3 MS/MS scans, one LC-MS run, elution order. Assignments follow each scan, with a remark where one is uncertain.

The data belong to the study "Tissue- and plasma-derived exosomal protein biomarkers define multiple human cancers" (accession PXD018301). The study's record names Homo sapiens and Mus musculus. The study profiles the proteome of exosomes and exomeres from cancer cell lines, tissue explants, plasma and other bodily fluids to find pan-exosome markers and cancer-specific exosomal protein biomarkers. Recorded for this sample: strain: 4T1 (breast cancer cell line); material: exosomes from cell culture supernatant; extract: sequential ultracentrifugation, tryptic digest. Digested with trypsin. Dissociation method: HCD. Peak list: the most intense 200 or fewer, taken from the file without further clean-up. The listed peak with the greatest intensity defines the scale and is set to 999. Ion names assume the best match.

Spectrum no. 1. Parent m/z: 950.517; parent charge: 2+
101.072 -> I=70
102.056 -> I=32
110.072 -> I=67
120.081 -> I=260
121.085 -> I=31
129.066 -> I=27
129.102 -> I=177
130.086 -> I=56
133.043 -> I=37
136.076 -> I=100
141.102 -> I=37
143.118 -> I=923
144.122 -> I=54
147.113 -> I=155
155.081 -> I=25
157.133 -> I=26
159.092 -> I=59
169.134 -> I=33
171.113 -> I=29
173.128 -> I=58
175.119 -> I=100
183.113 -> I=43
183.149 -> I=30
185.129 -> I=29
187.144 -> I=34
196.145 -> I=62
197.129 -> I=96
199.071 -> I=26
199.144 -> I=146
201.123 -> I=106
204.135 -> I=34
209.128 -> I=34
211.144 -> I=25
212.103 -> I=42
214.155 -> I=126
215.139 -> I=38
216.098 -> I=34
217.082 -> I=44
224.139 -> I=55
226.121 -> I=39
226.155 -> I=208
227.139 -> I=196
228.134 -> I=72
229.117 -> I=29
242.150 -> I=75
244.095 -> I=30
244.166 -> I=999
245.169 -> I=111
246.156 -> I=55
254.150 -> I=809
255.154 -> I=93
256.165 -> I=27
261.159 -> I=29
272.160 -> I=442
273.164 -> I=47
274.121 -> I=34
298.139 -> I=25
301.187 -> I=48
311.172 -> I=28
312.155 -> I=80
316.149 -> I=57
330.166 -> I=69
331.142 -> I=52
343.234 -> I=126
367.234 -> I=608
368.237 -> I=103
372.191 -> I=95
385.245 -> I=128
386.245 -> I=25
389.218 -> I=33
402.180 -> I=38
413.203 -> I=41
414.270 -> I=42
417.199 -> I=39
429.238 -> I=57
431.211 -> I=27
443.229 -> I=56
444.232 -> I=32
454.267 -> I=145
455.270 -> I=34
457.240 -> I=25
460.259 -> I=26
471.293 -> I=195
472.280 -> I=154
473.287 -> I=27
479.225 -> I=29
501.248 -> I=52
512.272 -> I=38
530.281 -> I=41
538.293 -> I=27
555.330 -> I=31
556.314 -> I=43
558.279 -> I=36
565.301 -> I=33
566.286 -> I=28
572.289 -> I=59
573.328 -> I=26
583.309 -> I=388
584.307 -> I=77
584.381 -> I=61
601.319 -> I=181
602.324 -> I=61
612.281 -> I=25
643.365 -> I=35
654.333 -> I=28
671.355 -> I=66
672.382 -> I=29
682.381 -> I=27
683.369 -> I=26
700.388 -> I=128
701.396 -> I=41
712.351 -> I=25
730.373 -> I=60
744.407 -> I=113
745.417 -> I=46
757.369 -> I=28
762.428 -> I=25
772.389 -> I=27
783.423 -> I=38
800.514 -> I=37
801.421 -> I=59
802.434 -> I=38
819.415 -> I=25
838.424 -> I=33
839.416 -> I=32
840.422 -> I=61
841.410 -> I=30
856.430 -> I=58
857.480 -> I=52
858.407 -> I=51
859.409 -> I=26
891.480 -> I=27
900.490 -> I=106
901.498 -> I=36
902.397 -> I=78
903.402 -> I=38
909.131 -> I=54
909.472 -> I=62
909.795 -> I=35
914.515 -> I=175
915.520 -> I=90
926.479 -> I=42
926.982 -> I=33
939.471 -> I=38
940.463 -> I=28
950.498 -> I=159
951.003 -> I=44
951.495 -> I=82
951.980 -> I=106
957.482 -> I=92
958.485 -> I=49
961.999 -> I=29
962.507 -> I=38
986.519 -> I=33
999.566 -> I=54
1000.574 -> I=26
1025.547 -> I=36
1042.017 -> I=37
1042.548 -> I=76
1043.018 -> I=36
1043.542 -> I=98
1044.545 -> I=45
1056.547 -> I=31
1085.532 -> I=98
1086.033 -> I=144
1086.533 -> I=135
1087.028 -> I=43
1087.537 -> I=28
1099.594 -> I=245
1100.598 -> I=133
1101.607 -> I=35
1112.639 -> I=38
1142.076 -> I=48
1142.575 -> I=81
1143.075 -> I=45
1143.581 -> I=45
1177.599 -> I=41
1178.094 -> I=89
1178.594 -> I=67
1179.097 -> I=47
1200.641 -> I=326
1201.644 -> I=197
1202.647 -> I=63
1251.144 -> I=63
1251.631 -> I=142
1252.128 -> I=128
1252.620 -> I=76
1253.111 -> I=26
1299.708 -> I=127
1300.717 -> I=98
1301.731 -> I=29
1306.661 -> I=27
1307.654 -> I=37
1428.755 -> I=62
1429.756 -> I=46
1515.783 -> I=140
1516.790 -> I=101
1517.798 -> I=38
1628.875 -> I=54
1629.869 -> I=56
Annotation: 147.113 = y1 +K | 244.166 = y2 +P | 343.234 = y3 +V | 414.270 = y4 +A | 471.293 = y5 +G | 584.381 = y6 +I | 744.407 = y7 +C[+57.0215] | 914.515 = y9 +GL | 1099.594 = y11 +GQ | 1200.641 = y12 +T | 1299.708 = y13 +V | 1428.755 = y14 +E | 1515.783 = y15 +S | 1628.875 = y16 +L | 171.113 = b1 +[+57.0215]-L | 272.160 = b2 +T | 385.245 = b3 +L | 472.280 = b4 +S | 601.319 = b5 +E | 700.388 = b6 +V | 986.519 = b9 +TGQ | 1043.542 = b10 +G | 129.102 = y1-H2O | 130.086 = y1-NH3 | 226.155 = y2-H2O | 227.139 = y2-NH3 | 1025.547 = y10-NH3 | 254.150 = b2-H2O | 367.234 = b3-H2O | 454.267 = b4-H2O | 583.309 = b5-H2O | 682.381 = b6-H2O | 783.423 = b7-H2O | 143.118 = a1 | 573.328 = a5 | 129.066 = int GA | 169.134 = int VP-CO | 173.128 = int LS-CO | 183.113 = int LS-H2O | 187.144 = int TL-CO | 197.129 = int VP | 199.071 = int SE-H2O | 201.123 = int LS | 215.139 = int TL | 217.082 = int SE | 228.134 = int GAV | 229.117 = int EV | 242.150 = int IGA | 274.121 = int LC[+57.0215] | 298.139 = int SEV-H2O | 312.155 = int LSE-H2O | 316.149 = int SEV | 330.166 = int LSE | 331.142 = int GLC[+57.0215] | 402.180 = int C[+57.0215]IGA | 417.199 = int SEVT | 431.211 = int TLSE | 101.072 = immonium Q | 102.056 = immonium E | 133.043 = immonium C(cam) | 144.122 = a1 13C | 245.169 = y2 13C | 255.154 = b2-H2O 13C | 273.164 = b2 13C | 368.237 = b3-H2O 13C | 386.245 = b3 13C | 455.270 = b4-H2O 13C | 473.287 = b4 13C | 584.307 = b5-H2O 13C | 602.324 = b5 13C | 701.396 = b6 13C | 745.417 = y7 13C | 915.520 = y9 13C | 1044.545 = b10 13C | 1100.598 = y11 13C | 1101.607 = y11 13C2 | 1201.644 = y12 13C | 1202.647 = y12 13C2 | 1300.717 = y13 13C | 1301.731 = y13 13C2 | 1429.756 = y14 13C | 1516.790 = y15 13C | 1517.798 = y15 13C2 | 1629.869 = y16 13C
Leading candidate: [+57.0215]-LTLSEVTGQGLC[+57.0215]IGAVPK
ID confidence: more likely than not, 75%

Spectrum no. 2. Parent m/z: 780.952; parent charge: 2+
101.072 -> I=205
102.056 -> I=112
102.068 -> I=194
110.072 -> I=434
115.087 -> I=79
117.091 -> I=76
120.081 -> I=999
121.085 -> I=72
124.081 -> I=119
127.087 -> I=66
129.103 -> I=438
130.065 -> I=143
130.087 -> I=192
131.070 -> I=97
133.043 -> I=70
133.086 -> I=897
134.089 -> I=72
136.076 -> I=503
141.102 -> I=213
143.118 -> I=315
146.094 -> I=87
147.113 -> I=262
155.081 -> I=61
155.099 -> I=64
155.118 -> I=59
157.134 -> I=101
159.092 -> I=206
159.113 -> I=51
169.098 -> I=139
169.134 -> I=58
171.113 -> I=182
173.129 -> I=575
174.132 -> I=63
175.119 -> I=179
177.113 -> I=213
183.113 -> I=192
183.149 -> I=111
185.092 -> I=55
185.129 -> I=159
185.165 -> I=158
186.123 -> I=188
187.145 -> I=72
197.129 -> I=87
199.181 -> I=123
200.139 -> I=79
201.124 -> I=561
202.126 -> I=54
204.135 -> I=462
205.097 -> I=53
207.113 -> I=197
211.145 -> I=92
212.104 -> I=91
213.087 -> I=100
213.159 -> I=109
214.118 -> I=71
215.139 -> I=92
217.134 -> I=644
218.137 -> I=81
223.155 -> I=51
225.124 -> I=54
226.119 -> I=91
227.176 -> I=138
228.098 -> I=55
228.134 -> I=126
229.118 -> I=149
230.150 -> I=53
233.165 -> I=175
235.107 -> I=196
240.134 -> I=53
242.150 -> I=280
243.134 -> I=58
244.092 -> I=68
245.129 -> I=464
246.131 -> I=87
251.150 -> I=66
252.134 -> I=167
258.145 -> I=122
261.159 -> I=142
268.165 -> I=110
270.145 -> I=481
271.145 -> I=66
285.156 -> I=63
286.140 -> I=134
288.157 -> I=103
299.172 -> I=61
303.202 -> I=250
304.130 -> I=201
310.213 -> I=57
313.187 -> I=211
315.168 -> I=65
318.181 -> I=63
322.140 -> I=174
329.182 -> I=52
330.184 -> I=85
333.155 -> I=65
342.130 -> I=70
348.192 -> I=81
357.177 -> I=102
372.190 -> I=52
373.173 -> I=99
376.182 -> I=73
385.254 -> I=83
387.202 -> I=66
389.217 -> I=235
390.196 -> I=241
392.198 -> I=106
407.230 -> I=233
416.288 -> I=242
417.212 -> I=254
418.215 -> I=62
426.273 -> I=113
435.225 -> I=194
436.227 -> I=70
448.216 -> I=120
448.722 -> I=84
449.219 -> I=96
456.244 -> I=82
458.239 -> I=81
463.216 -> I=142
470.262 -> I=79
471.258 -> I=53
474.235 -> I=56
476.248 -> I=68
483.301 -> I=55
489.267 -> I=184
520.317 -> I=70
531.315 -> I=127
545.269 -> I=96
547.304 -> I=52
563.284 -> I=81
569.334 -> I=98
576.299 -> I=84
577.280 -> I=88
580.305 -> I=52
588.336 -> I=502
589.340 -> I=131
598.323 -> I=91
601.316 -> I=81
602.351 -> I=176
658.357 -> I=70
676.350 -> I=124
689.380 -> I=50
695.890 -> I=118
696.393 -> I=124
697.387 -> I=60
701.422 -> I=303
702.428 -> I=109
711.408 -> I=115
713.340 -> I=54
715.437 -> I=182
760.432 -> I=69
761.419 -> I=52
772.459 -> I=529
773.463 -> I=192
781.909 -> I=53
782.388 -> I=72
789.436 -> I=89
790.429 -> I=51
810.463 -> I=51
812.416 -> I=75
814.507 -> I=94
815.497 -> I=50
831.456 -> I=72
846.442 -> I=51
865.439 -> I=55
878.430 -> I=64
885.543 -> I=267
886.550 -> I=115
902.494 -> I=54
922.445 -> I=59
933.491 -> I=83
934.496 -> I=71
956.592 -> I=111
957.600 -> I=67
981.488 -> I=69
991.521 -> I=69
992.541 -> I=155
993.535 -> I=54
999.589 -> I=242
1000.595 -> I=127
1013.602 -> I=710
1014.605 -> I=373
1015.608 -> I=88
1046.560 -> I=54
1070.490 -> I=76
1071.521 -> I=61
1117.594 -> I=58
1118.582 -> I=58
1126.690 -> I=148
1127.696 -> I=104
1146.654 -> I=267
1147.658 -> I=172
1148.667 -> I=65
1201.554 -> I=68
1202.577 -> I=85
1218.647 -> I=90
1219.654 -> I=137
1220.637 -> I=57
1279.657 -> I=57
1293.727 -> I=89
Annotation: none made
Leading candidate: unknown

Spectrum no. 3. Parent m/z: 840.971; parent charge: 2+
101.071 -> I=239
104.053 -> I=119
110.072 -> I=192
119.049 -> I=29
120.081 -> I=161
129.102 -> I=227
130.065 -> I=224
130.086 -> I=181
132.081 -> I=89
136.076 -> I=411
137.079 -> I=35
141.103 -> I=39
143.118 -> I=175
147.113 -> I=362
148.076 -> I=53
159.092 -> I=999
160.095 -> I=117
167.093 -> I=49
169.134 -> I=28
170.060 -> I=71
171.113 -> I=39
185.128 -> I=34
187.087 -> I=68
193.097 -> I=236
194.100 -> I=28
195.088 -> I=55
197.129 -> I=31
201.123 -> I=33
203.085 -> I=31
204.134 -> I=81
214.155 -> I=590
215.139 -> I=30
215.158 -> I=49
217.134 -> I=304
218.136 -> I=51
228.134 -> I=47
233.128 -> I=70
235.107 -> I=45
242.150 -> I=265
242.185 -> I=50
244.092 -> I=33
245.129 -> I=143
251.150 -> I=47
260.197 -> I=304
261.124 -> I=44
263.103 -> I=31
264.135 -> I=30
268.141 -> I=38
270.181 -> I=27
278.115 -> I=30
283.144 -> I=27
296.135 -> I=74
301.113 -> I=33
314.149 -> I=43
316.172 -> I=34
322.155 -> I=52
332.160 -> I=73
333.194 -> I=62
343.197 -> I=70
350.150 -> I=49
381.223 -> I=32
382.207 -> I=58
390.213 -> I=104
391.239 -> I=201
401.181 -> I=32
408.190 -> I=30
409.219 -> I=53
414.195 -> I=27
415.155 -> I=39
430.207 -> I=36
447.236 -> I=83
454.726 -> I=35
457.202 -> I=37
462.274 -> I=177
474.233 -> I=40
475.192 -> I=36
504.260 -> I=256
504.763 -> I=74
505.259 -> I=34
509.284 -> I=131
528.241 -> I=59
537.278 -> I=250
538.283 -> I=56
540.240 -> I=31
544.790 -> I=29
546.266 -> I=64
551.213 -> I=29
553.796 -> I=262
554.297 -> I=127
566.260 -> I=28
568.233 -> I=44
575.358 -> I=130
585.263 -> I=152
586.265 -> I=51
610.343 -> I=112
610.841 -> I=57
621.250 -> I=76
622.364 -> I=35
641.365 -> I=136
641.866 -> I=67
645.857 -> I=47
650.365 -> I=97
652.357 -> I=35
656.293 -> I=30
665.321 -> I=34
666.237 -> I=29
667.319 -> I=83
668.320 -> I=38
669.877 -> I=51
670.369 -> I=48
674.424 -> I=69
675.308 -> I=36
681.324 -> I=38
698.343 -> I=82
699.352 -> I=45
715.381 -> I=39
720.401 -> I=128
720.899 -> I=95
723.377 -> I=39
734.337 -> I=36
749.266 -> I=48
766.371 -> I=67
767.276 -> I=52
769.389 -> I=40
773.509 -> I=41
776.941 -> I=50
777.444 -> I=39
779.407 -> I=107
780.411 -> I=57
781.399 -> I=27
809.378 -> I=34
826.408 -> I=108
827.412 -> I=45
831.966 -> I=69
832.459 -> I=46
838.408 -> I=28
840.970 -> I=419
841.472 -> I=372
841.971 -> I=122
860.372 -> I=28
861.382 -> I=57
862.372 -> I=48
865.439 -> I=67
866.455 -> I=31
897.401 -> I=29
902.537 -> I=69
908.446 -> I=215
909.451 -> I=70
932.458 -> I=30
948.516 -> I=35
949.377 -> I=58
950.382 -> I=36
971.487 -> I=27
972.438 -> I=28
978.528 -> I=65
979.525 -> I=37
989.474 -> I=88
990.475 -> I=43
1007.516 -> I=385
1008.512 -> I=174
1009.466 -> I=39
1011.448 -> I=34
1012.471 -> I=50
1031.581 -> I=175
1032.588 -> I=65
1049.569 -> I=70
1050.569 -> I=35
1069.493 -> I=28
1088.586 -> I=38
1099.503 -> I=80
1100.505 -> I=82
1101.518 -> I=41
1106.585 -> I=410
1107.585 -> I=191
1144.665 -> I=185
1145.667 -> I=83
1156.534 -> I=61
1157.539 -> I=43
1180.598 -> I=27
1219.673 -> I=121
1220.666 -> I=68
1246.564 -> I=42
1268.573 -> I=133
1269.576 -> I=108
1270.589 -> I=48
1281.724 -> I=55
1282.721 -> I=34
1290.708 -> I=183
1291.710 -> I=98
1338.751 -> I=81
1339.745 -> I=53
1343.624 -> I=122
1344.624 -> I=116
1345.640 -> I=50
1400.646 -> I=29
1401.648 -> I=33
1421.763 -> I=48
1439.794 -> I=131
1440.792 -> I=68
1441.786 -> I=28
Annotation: 147.113 = y1 +K | 260.197 = y2 +L | 391.239 = y3 +M | 462.274 = y4 +A | 575.358 = y5 +L | 674.424 = y6 +V | 902.537 = y8 +EV | 1031.581 = y9 +E | 1144.665 = y10 +L | 1281.724 = y11 +H | 641.365 = y11 2+ | 1338.751 = y12 +G | 669.877 = y12 2+ | 1439.794 = y13 +T | 720.401 = y13 2+ | 776.941 = y14 2+ +L | 242.150 = b2 +[+57.0215]-AL | 343.197 = b3 +T | 537.278 = b5 +GH | 650.365 = b6 +L | 779.407 = b7 +E | 908.446 = b8 +E | 454.726 = b8 2+ | 1007.516 = b9 +V | 504.260 = b9 2+ | 1106.585 = b10 +V | 553.796 = b10 2+ | 1219.673 = b11 +L | 610.343 = b11 2+ | 1290.708 = b12 +A | 645.857 = b12 2+ | 129.102 = y1-H2O | 130.086 = y1-NH3 | 242.185 = y2-H2O | 382.207 = b4-H2O | 1088.586 = b10-H2O | 544.790 = b10-H2O 2+ | 101.071 = a1 | 214.155 = a2 | 509.284 = a5 | 622.364 = a6 | 979.525 = a9 | 831.966 = precursor-H2O 2+ | 840.970 = precursor 2+ | 167.093 = int GH-CO | 185.128 = int LA | 195.088 = int GH | 197.129 = int LT-H2O | 203.085 = int AM | 215.139 = int LT | 251.150 = int HL | 296.135 = int TGH | 409.219 = int LTGH | 104.053 = immonium M | 110.072 = immonium H | 215.158 = a2 13C | 504.763 = b9 2+ 13C | 538.283 = b5 13C | 554.297 = b10 2+ 13C | 610.841 = b11 2+ 13C | 641.866 = y11 2+ 13C | 720.899 = y13 2+ 13C | 777.444 = y14 2+ 13C | 780.411 = b7 13C | 841.472 = precursor 2+ 13C | 841.971 = precursor 2+ 13C2 | 909.451 = b8 13C | 1008.512 = b9 13C | 1032.588 = y9 13C | 1107.585 = b10 13C | 1145.667 = y10 13C | 1220.666 = b11 13C | 1282.721 = y11 13C | 1291.710 = b12 13C | 1339.745 = y12 13C | 1440.792 = y13 13C | 1441.786 = y13 13C2
Leading candidate: [+57.0215]-ALTGHLEEVVLAMLK
ID confidence: more likely than not, 65%